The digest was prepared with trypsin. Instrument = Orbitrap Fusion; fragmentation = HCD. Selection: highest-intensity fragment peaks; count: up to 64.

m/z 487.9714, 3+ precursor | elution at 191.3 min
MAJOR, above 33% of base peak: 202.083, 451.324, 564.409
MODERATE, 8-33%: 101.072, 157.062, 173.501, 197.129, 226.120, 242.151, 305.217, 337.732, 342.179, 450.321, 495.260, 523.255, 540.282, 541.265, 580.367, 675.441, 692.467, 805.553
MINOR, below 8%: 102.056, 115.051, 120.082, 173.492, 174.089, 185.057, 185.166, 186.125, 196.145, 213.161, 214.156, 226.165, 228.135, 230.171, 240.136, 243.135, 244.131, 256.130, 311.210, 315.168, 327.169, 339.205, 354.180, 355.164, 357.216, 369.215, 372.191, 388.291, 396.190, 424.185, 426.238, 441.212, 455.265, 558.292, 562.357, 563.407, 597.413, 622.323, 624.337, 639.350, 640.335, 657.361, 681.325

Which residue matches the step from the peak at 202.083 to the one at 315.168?
Gap of 113.085 observed, consistent with residue mass 113.084 for leucine or isoleucine (L/I).

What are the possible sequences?
SNLGSVVLQLK(+304.21)
Probability: 99%

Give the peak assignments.
Imm-Q 101.072, a2 174.089, b2-NH3 185.057, internal VL-CO 185.166, b2 202.083, internal VL 213.161, internal LQ-CO 214.156, internal GSV-H2O 226.120, y1++ 226.165, internal NL 228.135, internal LQ 242.151, internal GSV 244.131, intact tag 305.217, b3 315.168, b4-H2O 354.180, b4-NH3 355.164, internal LGSV 357.216, b4 372.191, b5-H2O 441.212, y1 451.324, b6-H2O 540.282, b6-NH3 541.265, b6 558.292, y2 564.409, b7-H2O 639.350, b7-NH3 640.335, b7 657.361, y3-NH3 675.441, y3 692.467, y4 805.553

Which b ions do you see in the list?
b2, b3, b4, b6 and b7.

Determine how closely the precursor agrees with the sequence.
The error is +2.5 ppm relative to the theoretical m/z of 487.9702.